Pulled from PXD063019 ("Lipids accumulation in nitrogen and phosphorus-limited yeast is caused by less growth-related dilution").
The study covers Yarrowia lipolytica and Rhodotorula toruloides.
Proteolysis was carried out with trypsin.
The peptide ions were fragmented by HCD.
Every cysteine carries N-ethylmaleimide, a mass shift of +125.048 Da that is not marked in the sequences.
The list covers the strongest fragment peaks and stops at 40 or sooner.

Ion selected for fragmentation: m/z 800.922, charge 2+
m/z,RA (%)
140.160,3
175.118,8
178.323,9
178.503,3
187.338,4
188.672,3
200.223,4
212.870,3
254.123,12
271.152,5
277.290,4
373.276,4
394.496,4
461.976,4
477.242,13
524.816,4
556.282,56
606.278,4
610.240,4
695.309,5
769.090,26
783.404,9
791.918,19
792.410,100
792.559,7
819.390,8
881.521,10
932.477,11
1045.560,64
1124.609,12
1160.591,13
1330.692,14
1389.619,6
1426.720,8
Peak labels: y1+ = 175.118; b2-NH3+ = 254.123; b2+ = 271.152; y4+ = 477.242; b5+ = 556.282; y5+ = 606.278; prec-H2O++ = 791.918; prec-NH3++ = 792.410; y7+ = 819.390; b8+ = 881.521; y8+ = 932.477; y9+ = 1045.560; b10+ = 1124.609; y10+ = 1160.591; y12+ = 1330.692; b13+ = 1426.720
What it could be:
#1 NRGIDILVNETSNR [secure]
Modifications: none; Residues whose order the peaks leave open: N1-R2, G3-I4, T11-N13